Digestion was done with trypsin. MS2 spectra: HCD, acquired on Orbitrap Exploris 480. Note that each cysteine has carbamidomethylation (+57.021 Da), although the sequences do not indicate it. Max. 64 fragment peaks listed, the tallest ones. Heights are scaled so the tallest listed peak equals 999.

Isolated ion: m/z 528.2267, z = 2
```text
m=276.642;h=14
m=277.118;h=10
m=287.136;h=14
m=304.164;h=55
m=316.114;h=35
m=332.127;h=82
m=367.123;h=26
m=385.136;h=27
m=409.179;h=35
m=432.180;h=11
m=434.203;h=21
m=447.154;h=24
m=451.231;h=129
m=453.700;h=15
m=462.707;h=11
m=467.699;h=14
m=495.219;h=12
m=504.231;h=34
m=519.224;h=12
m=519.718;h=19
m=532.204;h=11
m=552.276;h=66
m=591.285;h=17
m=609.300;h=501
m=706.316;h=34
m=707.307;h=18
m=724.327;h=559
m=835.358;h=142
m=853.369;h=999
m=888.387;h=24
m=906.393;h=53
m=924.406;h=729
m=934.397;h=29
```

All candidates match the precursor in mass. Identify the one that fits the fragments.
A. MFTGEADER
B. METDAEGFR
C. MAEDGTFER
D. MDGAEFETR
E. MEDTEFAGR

C = MAEDGTFER. Compare the matched b and y ions: 3 for A, 2 for B, 11 for C, 4 for D and 2 for E.

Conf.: high, 99%
Peak assignments: 853.369 (y7), 924.406 (y8), 724.327 (y6), 609.300 (y5), 835.358 (y7-18), 451.231 (y3), 332.127 (b3), 552.276 (y4), 304.164 (y2), 906.393 (y8-18), 316.114 (int. AED), 706.316 (y6-18), 447.154 (b4), 434.203 (y3-17), 519.718 (parent-17^2), 707.307 (y6-17), 591.285 (y5-18), 453.700 (y8-18^2), 276.642 (y4^2), 287.136 (y2-17), 519.224 (parent-18^2), 462.707 (y8^2), 277.118 (int. FE)